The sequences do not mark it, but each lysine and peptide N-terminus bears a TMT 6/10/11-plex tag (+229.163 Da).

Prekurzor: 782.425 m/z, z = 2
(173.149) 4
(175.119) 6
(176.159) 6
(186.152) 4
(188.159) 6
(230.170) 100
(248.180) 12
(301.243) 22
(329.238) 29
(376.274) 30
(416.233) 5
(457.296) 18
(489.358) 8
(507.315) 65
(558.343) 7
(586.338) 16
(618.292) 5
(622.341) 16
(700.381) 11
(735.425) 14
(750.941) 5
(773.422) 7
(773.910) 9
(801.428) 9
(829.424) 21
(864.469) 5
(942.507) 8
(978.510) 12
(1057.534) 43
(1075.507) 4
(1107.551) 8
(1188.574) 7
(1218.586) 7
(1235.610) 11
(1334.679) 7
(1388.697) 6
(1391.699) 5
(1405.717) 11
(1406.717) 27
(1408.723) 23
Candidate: VQENELDMK
Estimated probability: 0.99
Calculated monoisotopic mass: 1562.8380 Da
Matched intensity: 77%
Backbone bonds with an ion: 8 of 8
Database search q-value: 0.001
Measured neutral mass: 1562.835 Da
Assigned peaks: y1 376.274 | y2 507.315 | y3 622.341 | y4 735.425 | y5 864.469 | y6 978.510 | y7 1107.551 | y8 1235.610 | b1 329.238 | b2 457.296 | b3 586.338 | b4 700.381 | b5 829.424 | b6 942.507 | b7 1057.534 | b8 1188.574 | y8-NH3 1218.586 | a1 301.243 | a3 558.343 | a5 801.428 | parent-H2O 2+ 773.422 | parent-NH3 2+ 773.910 | intact tag 230.170

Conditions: The analysed material came from Drosophila melanogaster. Conditions of this sample: run type: fraction series; strain: w1118; material: thorax (skeletal muscle), male; mixed conditions: age 1 week and 8 weeks; fraction: 3. Digestion was done with trypsin. Spectra were acquired by HCD fragmentation; the instrument was Orbitrap Fusion.